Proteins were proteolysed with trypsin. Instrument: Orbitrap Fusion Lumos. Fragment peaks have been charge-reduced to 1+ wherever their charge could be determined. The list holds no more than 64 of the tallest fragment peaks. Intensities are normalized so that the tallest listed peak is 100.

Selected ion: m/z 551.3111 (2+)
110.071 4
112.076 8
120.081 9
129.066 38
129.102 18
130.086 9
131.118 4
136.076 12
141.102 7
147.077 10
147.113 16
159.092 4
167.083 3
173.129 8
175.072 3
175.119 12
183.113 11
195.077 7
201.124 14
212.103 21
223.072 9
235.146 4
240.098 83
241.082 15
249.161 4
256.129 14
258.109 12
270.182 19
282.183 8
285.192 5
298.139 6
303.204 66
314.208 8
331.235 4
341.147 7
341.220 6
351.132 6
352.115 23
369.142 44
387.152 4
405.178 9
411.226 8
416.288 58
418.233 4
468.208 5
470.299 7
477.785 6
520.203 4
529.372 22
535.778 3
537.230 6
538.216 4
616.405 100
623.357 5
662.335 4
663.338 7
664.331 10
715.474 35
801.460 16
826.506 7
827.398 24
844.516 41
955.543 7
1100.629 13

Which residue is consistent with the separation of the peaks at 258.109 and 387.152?
Between the peaks lies a gap of 129.043, matching glutamate (E), for which the residue mass is 129.043.

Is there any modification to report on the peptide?
Yes, the following: deamidation on N5.

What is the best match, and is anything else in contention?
{"EQEVN(deam)ILKK": 0.85}

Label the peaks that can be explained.
147.11 y1; 616.41 y5; 715.47 y6; 844.52 y7; 258.11 b2; 387.15 b3; 129.10 y1-H2O; 130.09 y1-NH3; 826.51 y7-H2O; 955.54 y8-NH3; 477.79 y8-H2O²⁺; 240.10 b2-H2O; 241.08 b2-NH3; 369.14 b3-H2O; 468.21 b4-H2O; 470.30 N(deam)ILK internal

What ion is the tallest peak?
For m/z 616.405, the assignment is y5: the last 5 residues (NILKK), charge 1+.

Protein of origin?
Myosin-9 (MYH9, P35579, Homo sapiens), residues 1166 to 1174.